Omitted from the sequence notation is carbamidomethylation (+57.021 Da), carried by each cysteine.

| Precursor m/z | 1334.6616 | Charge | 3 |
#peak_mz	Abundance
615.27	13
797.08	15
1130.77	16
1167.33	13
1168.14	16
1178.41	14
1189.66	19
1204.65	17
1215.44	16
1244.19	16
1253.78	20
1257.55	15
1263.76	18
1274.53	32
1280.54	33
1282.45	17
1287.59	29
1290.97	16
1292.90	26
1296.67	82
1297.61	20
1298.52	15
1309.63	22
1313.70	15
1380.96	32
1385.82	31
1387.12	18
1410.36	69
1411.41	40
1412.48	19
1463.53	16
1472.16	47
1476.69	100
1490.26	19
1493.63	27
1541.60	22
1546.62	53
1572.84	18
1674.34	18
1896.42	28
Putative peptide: YLGVSSPFLAEVLSEPWSLSTSQIPQFQICMFDPK
Posterior probability: 60%
Competing matches: another sequence or form, 40%
Precursor neutral mass: 4000.963 Da
Fragment annotation: {"797.08": "b15^2 or y6", "1167.33": "b22-H2O^2", "1263.76": "b12", "1287.59": "b24-H2O^2", "1296.67": "b24^2", "1313.70": "y10 or y22^2", "1410.36": "y11", "1411.41": "y11 isotope", "1463.53": "b14", "1546.62": "b28^2", "1674.34": "b30-H2O^2"}

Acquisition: Cleaved with trypsin. Fragmentation by CID. Low-resolution MS/MS; allow 0.5 m/z on fragment masses.